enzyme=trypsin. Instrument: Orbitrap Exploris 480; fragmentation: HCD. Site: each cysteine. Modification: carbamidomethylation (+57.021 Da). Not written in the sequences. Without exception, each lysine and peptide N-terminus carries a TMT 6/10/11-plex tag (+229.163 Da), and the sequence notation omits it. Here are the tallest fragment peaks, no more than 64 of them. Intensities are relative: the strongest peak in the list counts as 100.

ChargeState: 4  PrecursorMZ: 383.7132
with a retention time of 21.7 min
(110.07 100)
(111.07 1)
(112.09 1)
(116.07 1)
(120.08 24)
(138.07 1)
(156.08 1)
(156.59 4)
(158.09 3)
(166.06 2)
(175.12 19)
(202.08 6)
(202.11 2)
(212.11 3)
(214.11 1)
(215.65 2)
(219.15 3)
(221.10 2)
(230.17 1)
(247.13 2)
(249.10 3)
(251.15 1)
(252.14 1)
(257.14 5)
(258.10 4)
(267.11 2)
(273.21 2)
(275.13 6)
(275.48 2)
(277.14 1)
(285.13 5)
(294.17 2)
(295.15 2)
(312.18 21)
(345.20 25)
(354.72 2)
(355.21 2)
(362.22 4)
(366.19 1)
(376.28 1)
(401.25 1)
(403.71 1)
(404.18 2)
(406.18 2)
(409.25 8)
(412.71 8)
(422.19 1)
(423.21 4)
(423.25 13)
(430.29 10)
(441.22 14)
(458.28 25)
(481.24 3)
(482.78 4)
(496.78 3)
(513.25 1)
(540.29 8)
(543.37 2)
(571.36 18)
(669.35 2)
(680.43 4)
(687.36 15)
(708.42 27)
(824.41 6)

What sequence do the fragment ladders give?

A precursor at m/z 383.7132 with charge 4+ means a neutral mass of 1530.824 Da.

y series (read from the C-terminus; start 19.018, water plus a proton):
y1 175.12: +156.10 = R
y2 312.18: +137.06 = H
y3 441.22: +129.04 = E
y4 540.29: +99.07 = V
y5 687.36: +147.07 = F
y6 824.41: +137.05 = H
Final y -> MH+: 707.42 = a gap, left open

b ladder (N-terminus first), start = proton (1.007):
b1 345.20: +344.19 = D with the terminal +229.16
b2 458.28: +113.08 = L/I
b3 571.36: +113.08 = L/I
b4 708.42: +137.06 = H

Sequence matched: DIIHHFVEHR (theoretical mass 1530.826 Da). The ladders do not distinguish L from I.

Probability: 0.99
Annotated peaks: 110.07 imm H, 112.09 imm R-NH3, 120.08 imm F, 156.59 y2++, 158.09 y1-NH3, 175.12 y1, 212.11 y3-H2O++, 230.17 intact tag, 247.13 int(HH-CO), 249.10 int(EH-H2O), 251.15 int(IH), 257.14 int(HF-CO), 267.11 int(EH), 275.13 int(HH), 275.48 y6+++, 285.13 int(HF), 294.17 y2-H2O, 295.15 y2-NH3, 312.18 y2, 345.20 b1, 354.72 b4++, 403.71 y6-H2O++, 412.71 y6++, 422.19 int(HHF), 423.21 y3-H2O, 423.25 b5++, 430.29 a2, 441.22 y3, 458.28 b2, 481.24 y7++, 496.78 b6++, 513.25 int(HFVE), 540.29 y4, 543.37 a3, 571.36 b3, 669.35 y5-H2O, 680.43 a4, 687.36 y5, 708.42 b4, 824.41 y6